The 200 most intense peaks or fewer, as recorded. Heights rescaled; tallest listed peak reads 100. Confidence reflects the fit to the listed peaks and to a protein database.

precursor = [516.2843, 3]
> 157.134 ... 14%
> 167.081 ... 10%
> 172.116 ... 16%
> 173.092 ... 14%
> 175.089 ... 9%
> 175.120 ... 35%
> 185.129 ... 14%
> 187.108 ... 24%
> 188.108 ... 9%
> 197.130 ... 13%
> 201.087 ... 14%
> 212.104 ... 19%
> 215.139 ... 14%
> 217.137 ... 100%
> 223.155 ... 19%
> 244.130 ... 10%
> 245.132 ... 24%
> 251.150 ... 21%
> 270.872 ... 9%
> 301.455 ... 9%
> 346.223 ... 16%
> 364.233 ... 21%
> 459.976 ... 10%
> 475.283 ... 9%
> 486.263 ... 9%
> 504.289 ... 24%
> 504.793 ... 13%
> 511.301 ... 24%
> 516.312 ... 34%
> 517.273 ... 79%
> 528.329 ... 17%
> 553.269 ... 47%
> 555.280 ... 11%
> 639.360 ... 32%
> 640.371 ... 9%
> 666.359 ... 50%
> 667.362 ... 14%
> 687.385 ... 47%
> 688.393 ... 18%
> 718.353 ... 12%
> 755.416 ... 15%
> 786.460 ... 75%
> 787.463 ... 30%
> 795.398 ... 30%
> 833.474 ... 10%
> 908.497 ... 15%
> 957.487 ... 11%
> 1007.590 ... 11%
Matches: {"HILFQLELTNYR": "99%"}
Chemical formula: C72H111N19O19
Mass error: +0.5 ppm
Share of listed intensity explained: 30%
Cleavages seen: 8 of 11
Protein match: Uncharacterized protein (Rmet_4753, Q1LE11)
Position in protein: 146-157
Neutral mass: 1545.831 Da
Order not shown by the fragments: H1-I2, T9-Y11
Interpreted peaks:
mz,ion
175.120,y1
223.155,a2
251.150,b2
346.223,b3-H2O
364.233,b3
511.301,b4
553.269,y4
639.360,b5
666.359,y5
667.362,y5 iso1
795.398,y6
908.497,y7

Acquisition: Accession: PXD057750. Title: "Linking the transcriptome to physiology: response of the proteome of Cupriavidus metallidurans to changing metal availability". The sample was taken from Cupriavidus metallidurans CH34. Conditions of this sample: medium: Tris-buffered mineral salt medium with sodium gluconate. Proteolytic enzyme: trypsin. Recorded with HCD fragmentation (instrument: Orbitrap Exploris 480).